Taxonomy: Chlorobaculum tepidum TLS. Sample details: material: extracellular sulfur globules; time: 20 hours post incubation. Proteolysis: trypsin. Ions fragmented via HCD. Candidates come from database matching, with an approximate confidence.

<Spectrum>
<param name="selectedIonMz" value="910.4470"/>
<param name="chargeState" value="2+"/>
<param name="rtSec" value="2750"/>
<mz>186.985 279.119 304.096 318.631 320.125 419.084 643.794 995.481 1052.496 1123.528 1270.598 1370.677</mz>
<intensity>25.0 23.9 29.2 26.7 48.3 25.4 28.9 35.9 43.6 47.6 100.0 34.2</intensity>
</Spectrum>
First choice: YSSLVFAGSDALAEYAR [probable]
Modified residues: none | Molecular formula: C82H122N20O27 | Monoisotopic mass: 1818.8788 Da | Precursor error: +0.3 ppm | Share of listed intensity explained: 59% | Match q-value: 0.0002 | Species: Chlorobaculum tepidum | Observed mass: 1818.879 Da | Order not shown by the fragments: Y1-V5, S9-R17
Annotation: 320.125 = b3-H2O, 995.481 = y9, 1052.496 = y10, 1123.528 = y11, 1270.598 = y12